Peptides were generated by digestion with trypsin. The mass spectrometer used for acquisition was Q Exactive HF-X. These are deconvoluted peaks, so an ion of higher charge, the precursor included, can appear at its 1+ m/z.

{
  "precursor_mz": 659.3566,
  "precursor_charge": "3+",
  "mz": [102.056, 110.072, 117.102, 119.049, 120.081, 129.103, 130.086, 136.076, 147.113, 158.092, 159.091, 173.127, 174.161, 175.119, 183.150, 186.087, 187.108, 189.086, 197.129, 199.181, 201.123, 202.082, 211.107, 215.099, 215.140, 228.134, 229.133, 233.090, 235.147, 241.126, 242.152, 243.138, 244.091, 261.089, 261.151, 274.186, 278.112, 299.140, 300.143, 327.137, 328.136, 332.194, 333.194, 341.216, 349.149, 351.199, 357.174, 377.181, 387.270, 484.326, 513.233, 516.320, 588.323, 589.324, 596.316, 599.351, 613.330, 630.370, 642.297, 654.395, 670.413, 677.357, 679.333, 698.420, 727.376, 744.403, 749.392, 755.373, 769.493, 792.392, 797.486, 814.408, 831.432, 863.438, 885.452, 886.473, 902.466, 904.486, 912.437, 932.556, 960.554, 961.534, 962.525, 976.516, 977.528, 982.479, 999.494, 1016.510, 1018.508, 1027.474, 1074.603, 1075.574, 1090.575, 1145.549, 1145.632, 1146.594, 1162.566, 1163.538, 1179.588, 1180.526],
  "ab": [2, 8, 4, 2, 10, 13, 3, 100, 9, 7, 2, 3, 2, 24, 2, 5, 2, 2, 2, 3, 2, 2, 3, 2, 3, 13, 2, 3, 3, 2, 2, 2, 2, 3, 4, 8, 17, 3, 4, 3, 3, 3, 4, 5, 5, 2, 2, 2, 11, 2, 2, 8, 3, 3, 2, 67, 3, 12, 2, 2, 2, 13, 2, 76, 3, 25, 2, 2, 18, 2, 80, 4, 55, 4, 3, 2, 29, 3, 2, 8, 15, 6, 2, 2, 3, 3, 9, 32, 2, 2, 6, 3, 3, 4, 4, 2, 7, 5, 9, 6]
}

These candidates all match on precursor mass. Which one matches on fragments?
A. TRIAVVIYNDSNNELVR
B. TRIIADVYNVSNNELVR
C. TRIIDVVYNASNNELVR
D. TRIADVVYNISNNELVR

C = TRIIDVVYNASNNELVR.

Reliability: 99%
Peak labels: 102.056: immonium E, 136.076: immonium Y, 158.092: y1-NH3, 175.119: y1, 186.087: int. NA, 202.082: int. SN, 241.126: b2-NH3, 244.091: int. NE, 274.186: y2, 278.112: int. YN, 349.149: int. YNA, 357.174: int. NEL, 377.181: int. VYN, 387.270: y3, 484.326: b4, 516.320: y4, 599.351: b5, 613.330: y5-NH3, 698.420: b6, 727.376: y6-NH3, 744.403: y6, 769.493: a7, 797.486: b7, 814.408: y7-NH3, 831.432: y7, 885.452: y8-NH3, 902.466: y8, 932.556: a8, 960.554: b8, 999.494: y9-NH3, 1016.510: y9, 1074.603: b9, 1145.632: b10, 1162.566: y10-NH3, 1179.588: y10